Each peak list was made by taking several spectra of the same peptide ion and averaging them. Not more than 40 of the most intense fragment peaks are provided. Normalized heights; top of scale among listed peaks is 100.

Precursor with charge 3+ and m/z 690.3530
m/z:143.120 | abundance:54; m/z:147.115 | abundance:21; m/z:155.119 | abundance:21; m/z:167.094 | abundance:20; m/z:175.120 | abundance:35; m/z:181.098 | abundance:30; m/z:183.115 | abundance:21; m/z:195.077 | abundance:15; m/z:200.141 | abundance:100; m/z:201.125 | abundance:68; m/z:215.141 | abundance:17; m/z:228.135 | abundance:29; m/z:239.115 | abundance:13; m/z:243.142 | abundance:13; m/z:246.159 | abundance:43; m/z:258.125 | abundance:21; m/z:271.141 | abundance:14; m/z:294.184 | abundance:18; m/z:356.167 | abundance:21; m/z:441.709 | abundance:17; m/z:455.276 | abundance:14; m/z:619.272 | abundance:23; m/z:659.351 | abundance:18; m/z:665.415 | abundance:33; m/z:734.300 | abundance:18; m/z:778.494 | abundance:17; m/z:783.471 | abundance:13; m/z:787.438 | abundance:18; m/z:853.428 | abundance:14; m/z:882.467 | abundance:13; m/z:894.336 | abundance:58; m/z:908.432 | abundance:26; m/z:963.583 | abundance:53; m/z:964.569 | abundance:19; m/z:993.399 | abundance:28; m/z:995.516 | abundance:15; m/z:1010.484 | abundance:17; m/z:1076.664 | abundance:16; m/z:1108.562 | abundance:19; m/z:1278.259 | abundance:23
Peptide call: (+57.02)-IRQPLIAGGLVC(+57.02)DEEDAR
Probability correct: 99%
Modifications: carbamidomethylation on the N-terminus and carbamidomethylation on C12 | Elemental formula: C86H145N27O30S | Calculated mass: 2068.0371 Da | Backbone bonds with an ion: 11 of 17 | Protein's organism: Escherichia coli | Stretches of unproven order: I1-Q3, P4-L5, A7-G9
Explained peaks: a1 at 143.12 | y1 at 175.12 | y3²⁺ at 181.10 | internal GGL at 228.14 | y2 at 246.16 | b3 at 455.28 | y5 at 619.27 | b5 at 665.42 | y6 at 734.30 | b6 at 778.49 | y7 at 894.34 | b9 at 963.58 | y8 at 993.40 | b10 at 1076.66

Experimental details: The origin of the sample is Escherichia coli. Fragmentation = HCD.